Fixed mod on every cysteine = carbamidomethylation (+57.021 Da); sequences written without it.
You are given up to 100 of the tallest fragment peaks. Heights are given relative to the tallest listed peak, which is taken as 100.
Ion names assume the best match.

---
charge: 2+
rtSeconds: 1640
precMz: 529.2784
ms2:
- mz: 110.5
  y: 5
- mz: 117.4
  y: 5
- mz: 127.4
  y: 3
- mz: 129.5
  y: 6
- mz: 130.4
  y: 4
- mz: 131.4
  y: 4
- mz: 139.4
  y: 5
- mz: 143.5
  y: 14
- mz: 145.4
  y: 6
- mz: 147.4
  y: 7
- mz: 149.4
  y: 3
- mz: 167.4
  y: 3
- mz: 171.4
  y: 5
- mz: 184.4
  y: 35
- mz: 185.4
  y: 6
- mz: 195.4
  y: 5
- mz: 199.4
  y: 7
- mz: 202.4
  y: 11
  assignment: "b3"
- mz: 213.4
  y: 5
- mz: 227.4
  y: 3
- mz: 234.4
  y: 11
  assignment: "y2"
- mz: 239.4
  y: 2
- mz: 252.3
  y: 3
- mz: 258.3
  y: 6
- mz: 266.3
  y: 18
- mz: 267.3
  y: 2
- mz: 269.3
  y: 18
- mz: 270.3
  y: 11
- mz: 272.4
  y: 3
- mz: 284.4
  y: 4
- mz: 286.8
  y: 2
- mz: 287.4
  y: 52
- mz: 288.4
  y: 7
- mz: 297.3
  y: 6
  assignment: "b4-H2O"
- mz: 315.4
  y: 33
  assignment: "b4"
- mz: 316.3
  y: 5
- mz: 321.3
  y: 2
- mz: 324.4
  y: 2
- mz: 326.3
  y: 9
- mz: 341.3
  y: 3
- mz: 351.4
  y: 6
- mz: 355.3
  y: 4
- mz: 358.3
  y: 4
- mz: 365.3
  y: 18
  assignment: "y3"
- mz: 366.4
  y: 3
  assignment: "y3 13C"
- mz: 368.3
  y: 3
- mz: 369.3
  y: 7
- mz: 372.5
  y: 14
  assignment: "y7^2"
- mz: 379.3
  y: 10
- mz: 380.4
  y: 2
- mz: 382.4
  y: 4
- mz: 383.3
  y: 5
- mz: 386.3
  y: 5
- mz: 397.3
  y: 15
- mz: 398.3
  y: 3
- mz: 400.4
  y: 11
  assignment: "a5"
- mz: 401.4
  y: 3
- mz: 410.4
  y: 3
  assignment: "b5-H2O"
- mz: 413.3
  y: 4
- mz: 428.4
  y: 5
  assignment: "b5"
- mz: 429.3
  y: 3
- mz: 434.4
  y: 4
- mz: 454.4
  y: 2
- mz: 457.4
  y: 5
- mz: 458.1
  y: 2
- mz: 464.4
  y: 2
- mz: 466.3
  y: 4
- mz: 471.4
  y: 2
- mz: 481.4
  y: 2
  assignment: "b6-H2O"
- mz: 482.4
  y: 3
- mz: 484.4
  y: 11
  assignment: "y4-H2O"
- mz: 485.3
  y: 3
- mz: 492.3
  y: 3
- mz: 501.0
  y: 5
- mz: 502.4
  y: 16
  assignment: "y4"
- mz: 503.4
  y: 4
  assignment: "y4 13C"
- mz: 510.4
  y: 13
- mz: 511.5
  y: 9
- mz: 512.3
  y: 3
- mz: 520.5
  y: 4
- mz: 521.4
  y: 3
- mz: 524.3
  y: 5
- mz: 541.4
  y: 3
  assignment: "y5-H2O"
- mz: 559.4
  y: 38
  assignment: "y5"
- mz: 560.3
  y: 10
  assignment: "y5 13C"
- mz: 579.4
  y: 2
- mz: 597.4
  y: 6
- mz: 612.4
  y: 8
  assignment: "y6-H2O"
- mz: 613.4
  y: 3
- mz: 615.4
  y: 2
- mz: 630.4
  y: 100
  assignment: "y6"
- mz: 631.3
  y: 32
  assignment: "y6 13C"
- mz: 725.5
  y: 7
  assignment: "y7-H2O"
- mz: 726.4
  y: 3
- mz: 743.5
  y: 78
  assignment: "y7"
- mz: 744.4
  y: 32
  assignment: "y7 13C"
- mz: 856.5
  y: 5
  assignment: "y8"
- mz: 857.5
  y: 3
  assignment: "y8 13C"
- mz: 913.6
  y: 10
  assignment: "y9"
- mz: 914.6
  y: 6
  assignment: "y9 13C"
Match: GSGLIAGHMSK (confidence 0.99)
Mods: none
Calculated mass: 1056.5386 Da
Mass error: +3.4 ppm
Bond coverage: 8 of 10
From protein: Acetyl-CoA carboxylase, putative (Tb08.10K10.720, Q57YR7)
Protein positions: 1652-1662
Organism: Trypanosoma brucei

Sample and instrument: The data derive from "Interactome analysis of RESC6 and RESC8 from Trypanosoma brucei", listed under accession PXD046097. Source species: Trypanosoma brucei. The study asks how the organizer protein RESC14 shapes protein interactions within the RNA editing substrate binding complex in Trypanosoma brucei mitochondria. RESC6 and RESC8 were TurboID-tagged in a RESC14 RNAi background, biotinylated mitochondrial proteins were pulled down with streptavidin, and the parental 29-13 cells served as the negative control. Conditions of this sample: strain: procyclic form 29-13; material: mitochondrial extract; extract: streptavidin pulldown of biotinylated proteins; genotype: RESC6-TurboID, RESC14 RNAi. Digestion of the proteins employed trypsin. Fragmentation by HCD; spectra measured on Orbitrap Fusion Lumos. Low-resolution MS/MS; allow 0.5 m/z on fragment masses.